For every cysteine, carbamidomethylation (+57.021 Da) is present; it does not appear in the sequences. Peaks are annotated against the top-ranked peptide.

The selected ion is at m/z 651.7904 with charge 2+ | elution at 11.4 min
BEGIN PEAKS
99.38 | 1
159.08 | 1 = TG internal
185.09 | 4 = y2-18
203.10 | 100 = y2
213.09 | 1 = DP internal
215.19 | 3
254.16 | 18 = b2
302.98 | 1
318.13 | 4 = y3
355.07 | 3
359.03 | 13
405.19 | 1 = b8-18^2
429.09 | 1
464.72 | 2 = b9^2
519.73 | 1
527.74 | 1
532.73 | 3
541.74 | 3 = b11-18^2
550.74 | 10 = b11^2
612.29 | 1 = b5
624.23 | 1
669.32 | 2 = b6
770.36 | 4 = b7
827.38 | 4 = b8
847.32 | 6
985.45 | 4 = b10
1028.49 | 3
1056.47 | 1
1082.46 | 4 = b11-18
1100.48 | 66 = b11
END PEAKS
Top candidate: PRPCTGTGTGDPS
Confidence in the match: very strong, 99%
Mods: only the fixed ones; Calculated mass: 1301.5670 Da; Error: -0.6 ppm; Bond coverage: 8 of 12; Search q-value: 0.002; Protein: Acetyltransferase (FRAAL5990, Q0RD58)

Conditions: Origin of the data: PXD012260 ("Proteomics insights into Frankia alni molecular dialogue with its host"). The sample was prepared from Frankia alni ACN14a. The sample: strain: ACN14a. Digestion: trypsin. Measurements were performed with Q Exactive as the instrument.